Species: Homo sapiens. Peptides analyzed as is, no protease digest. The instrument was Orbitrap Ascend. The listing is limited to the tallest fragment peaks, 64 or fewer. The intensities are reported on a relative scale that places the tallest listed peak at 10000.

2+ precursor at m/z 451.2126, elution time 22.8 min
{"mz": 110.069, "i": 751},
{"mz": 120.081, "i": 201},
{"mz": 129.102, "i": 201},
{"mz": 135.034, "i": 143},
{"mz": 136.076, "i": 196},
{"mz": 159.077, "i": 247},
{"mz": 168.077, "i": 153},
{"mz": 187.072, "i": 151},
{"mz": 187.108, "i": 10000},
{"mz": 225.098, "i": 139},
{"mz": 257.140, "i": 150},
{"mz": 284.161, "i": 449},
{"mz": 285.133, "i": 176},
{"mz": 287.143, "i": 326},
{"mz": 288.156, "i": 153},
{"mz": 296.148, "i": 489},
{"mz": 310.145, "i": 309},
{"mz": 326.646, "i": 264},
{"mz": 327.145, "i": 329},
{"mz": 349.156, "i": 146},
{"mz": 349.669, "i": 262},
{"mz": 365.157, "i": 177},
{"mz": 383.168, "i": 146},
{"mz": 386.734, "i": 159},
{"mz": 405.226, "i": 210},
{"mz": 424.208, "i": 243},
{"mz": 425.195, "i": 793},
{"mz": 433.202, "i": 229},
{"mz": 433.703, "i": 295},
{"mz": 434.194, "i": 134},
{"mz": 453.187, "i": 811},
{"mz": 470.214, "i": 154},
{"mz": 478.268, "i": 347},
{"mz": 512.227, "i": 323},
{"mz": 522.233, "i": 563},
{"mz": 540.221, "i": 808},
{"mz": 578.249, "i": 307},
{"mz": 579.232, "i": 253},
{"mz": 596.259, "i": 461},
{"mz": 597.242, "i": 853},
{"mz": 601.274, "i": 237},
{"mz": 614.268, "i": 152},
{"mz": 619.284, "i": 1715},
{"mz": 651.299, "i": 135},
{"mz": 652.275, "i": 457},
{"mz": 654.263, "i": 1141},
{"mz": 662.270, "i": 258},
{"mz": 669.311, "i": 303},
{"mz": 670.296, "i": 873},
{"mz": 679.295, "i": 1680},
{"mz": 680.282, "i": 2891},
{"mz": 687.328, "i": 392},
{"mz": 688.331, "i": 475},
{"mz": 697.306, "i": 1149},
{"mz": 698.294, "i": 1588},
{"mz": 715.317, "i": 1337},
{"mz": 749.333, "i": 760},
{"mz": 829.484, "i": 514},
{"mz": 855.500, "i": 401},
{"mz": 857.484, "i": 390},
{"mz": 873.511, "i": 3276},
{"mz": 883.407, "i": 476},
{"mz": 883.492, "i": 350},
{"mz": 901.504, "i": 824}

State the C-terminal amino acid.
Alanine, written A.

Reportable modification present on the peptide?
The answer is no.

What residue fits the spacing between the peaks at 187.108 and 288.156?
The spacing comes out at 101.048. That corresponds to threonine (T), residue mass 101.048.

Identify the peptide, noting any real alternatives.
QGFHSGTPA
Confidence: 0.99

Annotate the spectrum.
y2 187.108; y3 288.156; b4 470.214; b6 614.268; b7 715.317; y7-H2O++ 349.669; b2-H2O 168.077; b4-NH3 453.187; b5-NH3 540.221; b6-H2O 596.259; b6-NH3 597.242; b7-H2O 697.306; b7-NH3 698.294; b7-H2O++ 349.156; internal GT 159.077; internal HS 225.098; internal FH-CO 257.140; internal FH 285.133; internal HSGT 383.168; imm. H 110.069; imm. F 120.081
Probable co-eluting peptide: DATHPPPPA, charge 2, m/z 451.72; its peaks: b2 187.072; y3 284.161; y5 478.268; b5 522.233; b6 619.284